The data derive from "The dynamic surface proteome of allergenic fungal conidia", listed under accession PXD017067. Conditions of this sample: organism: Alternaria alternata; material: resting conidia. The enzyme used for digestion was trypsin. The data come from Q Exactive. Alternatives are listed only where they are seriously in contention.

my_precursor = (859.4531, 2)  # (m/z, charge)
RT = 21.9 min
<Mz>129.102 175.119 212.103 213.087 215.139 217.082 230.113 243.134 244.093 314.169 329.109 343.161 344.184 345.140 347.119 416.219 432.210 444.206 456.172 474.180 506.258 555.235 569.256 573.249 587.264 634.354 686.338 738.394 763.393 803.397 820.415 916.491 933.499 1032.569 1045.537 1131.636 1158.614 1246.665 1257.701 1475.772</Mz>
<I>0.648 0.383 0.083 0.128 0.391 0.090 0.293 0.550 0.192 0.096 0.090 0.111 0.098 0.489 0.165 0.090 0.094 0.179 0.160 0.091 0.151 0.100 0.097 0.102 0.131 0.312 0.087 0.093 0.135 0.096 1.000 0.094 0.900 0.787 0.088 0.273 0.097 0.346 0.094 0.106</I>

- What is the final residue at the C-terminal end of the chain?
  Arginine (R).

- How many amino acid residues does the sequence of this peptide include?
  15 residues in total.

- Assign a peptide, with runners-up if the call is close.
    IETQDVVLGEKTTER [99%]

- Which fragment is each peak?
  [(175.12, "y1"), (212.10, "internal TQ-H2O"), (215.14, "a2"), (230.11, "internal TQ"), (243.13, "b2"), (244.09, "internal QD"), (314.17, "internal DVV"), (343.16, "internal QDV"), (344.18, "b3"), (345.14, "internal TQD"), (444.21, "internal TQDV"), (474.18, "internal ETQD"), (506.26, "y4"), (569.26, "b5-H2O"), (587.26, "b5"), (634.35, "y5"), (686.34, "b6"), (738.39, "y13 2+"), (763.39, "y6"), (803.40, "y7-NH3"), (820.42, "y7"), (933.50, "y8"), (1032.57, "y9"), (1131.64, "y10"), (1246.67, "y11"), (1475.77, "y13")]

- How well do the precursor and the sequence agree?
  Theoretical m/z 859.4520; mass error +1.3 ppm.

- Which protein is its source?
  Fatty acid synthase subunit alpha (AA0117_g9908, A0A4V1WQN2, Alternaria alternata), residues 29 to 43 (shared; other genes: 1).